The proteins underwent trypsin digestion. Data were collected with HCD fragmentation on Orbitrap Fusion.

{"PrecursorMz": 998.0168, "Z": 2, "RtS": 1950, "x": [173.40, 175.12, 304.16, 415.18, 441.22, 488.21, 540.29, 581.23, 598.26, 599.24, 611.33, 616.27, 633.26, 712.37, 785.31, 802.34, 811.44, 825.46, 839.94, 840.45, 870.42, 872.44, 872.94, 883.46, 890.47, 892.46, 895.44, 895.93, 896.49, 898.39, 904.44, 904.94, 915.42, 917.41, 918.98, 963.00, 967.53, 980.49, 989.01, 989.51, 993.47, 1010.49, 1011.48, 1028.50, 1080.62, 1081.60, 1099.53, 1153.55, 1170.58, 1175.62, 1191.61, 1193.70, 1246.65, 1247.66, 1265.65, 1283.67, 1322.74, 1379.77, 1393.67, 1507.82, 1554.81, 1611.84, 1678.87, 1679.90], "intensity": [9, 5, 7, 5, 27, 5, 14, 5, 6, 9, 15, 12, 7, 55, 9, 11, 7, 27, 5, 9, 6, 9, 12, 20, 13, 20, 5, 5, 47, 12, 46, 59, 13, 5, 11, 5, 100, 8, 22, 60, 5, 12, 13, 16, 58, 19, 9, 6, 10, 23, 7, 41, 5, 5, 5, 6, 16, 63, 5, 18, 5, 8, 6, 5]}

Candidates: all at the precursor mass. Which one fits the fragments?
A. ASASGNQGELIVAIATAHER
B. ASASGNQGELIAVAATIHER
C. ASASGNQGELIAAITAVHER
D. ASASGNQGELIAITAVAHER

Option C, ASASGNQGELIAAITAVHER.

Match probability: 99%
Annotation: 175.12: y1, 304.16: y2, 441.22: y3, 540.29: y4, 611.33: y5, 712.37: y6, 825.46: y7, 896.49: y8, 967.53: y9, 1080.62: y10, 1193.70: y11, 1322.74: y12, 1379.77: y13, 1507.82: y14, 811.44: y15^2, 839.94: y16^2, 883.46: y17^2, 918.98: y18^2, 488.21: b6, 616.27: b7, 802.34: b9, 915.42: b10, 1028.50: b11, 1099.53: b12, 1170.58: b13, 1283.67: b14, 1554.81: b17, 598.26: b7-H2O, 599.24: b7-NH3, 785.31: b9-NH3, 898.39: b10-NH3, 1010.49: b11-H2O, 1011.48: b11-NH3, 1153.55: b13-NH3, 1265.65: b14-H2O, 989.01: prec-H2O^2, 989.51: prec-NH3^2, 840.45: y16^2+i